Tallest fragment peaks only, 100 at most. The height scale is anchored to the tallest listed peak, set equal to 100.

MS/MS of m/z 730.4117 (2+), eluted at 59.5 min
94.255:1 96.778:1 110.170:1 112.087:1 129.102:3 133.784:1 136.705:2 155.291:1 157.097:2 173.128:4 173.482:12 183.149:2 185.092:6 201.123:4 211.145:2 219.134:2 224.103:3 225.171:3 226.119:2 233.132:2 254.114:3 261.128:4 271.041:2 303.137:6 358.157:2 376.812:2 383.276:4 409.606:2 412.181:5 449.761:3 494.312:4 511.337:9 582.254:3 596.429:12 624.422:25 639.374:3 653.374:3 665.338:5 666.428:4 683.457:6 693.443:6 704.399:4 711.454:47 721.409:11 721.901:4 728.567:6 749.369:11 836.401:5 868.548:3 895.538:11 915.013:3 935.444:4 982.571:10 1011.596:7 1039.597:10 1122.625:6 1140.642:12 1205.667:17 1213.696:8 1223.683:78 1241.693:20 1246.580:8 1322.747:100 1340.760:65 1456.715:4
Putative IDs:
- RLLQISPSSGTTVT (99%)
PTMs: none
Molecular formula: C62H110N18O22
Calculated monoisotopic mass: 1458.8042 Da
Bonds covered: 10 of 13
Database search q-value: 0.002
From protein: Mitogen-activated protein kinase kinase kinase kinase 4 (MAP4K4, O95819)
Position in protein: 863-876
Protein's organism: Homo sapiens
Neutral mass: 1458.809 Da
Order not fixed by the main ion series: R1-L3, P7-S8
Peak identities: 112.087: imm(R-NH3); 157.097: internal SP-CO; 185.092: internal SP; 201.123: y2-H2O; 219.134: y2; 383.276: b3; 494.312: b4-NH3; 511.337: b4; 596.429: a5; 624.422: b5; 683.457: a6; 693.443: b6-H2O; 711.454: b6; 721.409: parent-H2O(2+); 721.901: parent-NH3(2+); 749.369: y8; 836.401: y9; 895.538: b8; 982.571: b9; 1011.596: a10; 1039.597: b10; 1122.625: b11-H2O; 1140.642: b11; 1213.696: a12; 1223.683: b12-H2O; 1241.693: b12; 1322.747: b13-H2O; 1340.760: b13

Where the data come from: The sample is from Homo sapiens. Sample conditions: run type: fraction series; strain: SK-N-MC expressing HLA-A*02:01; material: cells; health: Ewing sarcoma; treatment: untreated; extract: HLA class I peptides (bb7.2 immunoprecipitation); fraction: 8. Measurement was carried out with no protease digestion. Tandem mass spectra were obtained on Orbitrap Fusion.